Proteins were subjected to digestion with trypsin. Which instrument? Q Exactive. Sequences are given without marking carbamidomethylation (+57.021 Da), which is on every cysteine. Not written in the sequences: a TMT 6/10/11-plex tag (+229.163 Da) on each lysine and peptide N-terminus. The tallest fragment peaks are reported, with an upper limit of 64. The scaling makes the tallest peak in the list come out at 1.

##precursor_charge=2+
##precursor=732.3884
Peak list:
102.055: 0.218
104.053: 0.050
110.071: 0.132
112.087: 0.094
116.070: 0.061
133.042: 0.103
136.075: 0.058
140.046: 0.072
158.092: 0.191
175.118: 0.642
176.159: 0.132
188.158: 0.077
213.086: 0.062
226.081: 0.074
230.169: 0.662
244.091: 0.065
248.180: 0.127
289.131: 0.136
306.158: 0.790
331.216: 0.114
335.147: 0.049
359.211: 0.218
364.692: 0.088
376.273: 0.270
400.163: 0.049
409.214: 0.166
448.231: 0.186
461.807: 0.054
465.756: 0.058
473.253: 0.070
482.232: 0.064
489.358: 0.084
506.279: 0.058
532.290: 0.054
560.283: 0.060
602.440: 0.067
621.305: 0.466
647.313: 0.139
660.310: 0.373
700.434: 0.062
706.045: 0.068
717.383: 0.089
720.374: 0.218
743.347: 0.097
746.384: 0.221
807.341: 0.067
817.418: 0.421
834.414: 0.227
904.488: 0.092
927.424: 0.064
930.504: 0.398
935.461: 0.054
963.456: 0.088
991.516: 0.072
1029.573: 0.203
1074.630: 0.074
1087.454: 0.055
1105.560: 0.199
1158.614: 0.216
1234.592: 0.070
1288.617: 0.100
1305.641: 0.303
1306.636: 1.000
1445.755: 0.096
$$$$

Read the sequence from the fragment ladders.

Given a precursor m/z of 732.3884 and a charge of 2+, the neutral mass equals 1462.762 Da.

y ladder, starting at 19.018 for water plus a proton, read from the C-terminus:
y1 175.118: +156.100 = R
y2 306.158: +131.040 = M
y? 904.488: +598.330 = an unassigned stretch
y? 991.516: +87.028 = S
y? 1105.560: +114.044 = N
From: last y ion; to: whole peptide (MH+); difference: 358.21 = E with the terminal +229.16

b ladder (N-terminus first), start = proton (1.007):
b1 359.211: +358.204 = E with the terminal +229.16
b2 473.253: +114.042 = N
b3 560.283: +87.030 = S
b4 647.313: +87.030 = S
b5 746.384: +99.071 = V
b6 817.418: +71.034 = A
b7 930.504: +113.086 = L/I
b8 1029.573: +99.069 = V
b9 1158.614: +129.041 = E
Subtract the last b ion from the whole peptide (MH+, less water): 287.14 = possibly M + R, or T + W

The sequence assigned to this spectrum is ENSSVALVEMR, and its computed mass is 1462.765 Da. Caveat: nothing in these steps tells L from I.

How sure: firm, 99%
Annotated peaks: 102.055 imm(E), 104.053 imm(M), 112.087 imm(R-NH3), 158.092 y1-NH3, 175.118 y1, 230.169 cleaved tag, 289.131 y2-NH3, 306.158 y2, 331.216 a1, 359.211 b1, 473.253 b2, 532.290 a3, 560.283 b3, 647.313 b4, 746.384 b5, 817.418 b6, 904.488 y8, 930.504 b7, 991.516 y9, 1029.573 b8, 1105.560 y10, 1158.614 b9